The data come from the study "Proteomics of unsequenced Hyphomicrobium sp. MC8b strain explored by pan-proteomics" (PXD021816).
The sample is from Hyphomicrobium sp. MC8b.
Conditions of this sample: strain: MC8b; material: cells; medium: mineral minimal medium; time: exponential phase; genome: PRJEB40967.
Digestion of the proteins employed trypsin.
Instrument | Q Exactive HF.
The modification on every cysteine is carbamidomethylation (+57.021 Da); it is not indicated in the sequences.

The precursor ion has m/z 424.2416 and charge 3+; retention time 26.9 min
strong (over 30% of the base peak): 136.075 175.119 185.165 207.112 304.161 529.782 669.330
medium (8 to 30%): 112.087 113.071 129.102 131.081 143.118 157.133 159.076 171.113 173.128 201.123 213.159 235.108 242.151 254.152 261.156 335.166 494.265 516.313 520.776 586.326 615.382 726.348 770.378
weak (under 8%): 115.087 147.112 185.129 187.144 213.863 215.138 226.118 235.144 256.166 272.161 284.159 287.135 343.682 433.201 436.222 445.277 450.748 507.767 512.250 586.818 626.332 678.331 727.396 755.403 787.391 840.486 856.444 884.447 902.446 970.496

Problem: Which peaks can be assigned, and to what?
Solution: 185.165 [a2], 529.782 [y9++], 175.119 [y1], 304.161 [y2], 669.330 [y5-NH3], 494.265 [y8++], 770.378 [y6-NH3], 173.128 [internal SL-CO], 586.326 [y10++], 213.159 [b2], 254.152 [internal LAS-H2O], 157.133 [internal LA-CO], 112.087 [immonium R-NH3], 201.123 [internal SL], 131.081 [internal AS-CO], 520.776 [y9-H2O++], 159.076 [internal AS], 335.166 [y5-NH3++], 185.129 [internal LA], 272.161 [internal LAS], 433.201 [y3], 187.144 [internal LT-CO], 343.682 [y5++], 970.496 [y8-NH3], 215.138 [internal LT], 287.135 [y2-NH3], 450.748 [y7++]

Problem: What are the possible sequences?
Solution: VLASLTPREER (firm, 99%)